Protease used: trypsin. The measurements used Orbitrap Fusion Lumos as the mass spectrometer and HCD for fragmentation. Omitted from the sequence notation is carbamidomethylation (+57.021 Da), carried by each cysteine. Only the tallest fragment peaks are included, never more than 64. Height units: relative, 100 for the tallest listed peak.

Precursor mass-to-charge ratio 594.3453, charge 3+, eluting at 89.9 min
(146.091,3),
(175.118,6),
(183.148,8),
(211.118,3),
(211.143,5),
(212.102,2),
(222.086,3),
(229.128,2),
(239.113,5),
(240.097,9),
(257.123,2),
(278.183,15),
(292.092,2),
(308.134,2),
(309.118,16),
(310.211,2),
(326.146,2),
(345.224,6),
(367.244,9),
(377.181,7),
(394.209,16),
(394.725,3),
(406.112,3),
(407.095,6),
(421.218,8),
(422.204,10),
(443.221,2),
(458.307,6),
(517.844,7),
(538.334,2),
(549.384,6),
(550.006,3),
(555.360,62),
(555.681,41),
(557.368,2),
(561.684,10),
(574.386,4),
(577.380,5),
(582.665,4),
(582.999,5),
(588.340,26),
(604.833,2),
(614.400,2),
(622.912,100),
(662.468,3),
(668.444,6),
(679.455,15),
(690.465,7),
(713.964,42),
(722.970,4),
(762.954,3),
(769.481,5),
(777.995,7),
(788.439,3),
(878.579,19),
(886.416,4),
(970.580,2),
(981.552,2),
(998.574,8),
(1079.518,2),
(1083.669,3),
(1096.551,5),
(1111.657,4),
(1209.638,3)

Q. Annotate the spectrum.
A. {"y1 +R": 175.118, "y3 +VA": 345.224, "y4 +L": 458.307, "y5 +P": 555.360, "y5^2": 278.183, "y6 +I": 668.444, "y8 +PI": 878.579, "y9^2 +R": 517.844, "y10^2 +L": 574.386, "y11^2 +P": 622.912, "y12^2 +L": 679.455, "y13^2 +S[Phospho]": 762.954, "b2 +QQ": 257.123, "y5-17": 538.334, "y11-17^2": 614.400, "y13-98^2": 713.964, "y14-98^2": 777.995, "b2-18": 239.113, "b2-17": 240.097, "b3-98": 326.146, "b3-18": 406.112, "b3-17": 407.095, "b7-17": 886.416, "b7-18^2": 443.221, "b9-17": 1096.551, "b10-17": 1209.638, "b10-18^2": 604.833, "a2": 229.128, "parent-98^3": 561.684, "parent-18^3": 588.340, "internal-LP-28": 183.148, "internal-LP": 211.143, "internal-PLV": 310.211, "internal-PLR": 367.244, "internal-PLRPI": 577.380, "internal-PLRPII": 690.465}

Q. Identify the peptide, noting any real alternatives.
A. QQS[Phospho]LPLRPIIPLVAR, probability 0.99

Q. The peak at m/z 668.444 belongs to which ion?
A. The peak at m/z 668.444 comes from y6, that is, the last 6 residues (IPLVAR), charge 1+.

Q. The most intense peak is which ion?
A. The peak at m/z 622.912 comes from y11^2, that is, the last 11 residues (PLRPIIPLVAR), charge 2+.

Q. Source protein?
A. TBC1 domain family, member 22B (Tbc1d22b, Q80VE5), residues 152 to 166.

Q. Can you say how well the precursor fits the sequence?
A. From the calculated m/z, 594.3448, an error of +0.9 ppm follows.